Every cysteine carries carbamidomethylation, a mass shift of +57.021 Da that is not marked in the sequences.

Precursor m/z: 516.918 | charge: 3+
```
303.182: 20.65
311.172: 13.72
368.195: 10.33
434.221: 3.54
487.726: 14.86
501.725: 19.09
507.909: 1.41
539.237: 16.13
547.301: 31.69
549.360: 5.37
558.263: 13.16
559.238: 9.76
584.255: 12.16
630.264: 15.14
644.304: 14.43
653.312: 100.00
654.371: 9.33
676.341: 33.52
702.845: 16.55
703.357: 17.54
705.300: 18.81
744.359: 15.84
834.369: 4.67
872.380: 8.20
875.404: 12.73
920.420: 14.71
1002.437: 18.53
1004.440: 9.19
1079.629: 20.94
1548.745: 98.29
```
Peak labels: y11 2+ (653.312), p (1548.745), y5 (676.341), y4 (547.301), y2 (303.182), b10 2+ (501.725), b10 (1002.437), y12 2+ (702.845), b8 (744.359), y7 (920.420), y11-H2O 2+ (644.304), b11 2+ (558.263), y3 (434.221)
Best candidate: SGVGEKADEELMQR, probability 0.99
Modifications: none | Monoisotopic mass: 1547.7250 Da | Intensity explained: 67% | Backbone bonds with an ion: 8 of 13 | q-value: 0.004 | Protein: Uncharacterized protein (CHLRE_02g077200v5, A0A2K3E093) | Residues: 224-237 | Precursor neutral mass: 1547.732 Da | Specificity: one end was not made by the enzyme | Order not shown by the fragments: S1-G2, G4-A7, Q13-R14

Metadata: Biological source: Chlamydomonas reinhardtii. Conditions of this sample: material: purified mitochondria; extract: immunoprecipitation eluate. For digestion, trypsin was used. Run on Q Exactive.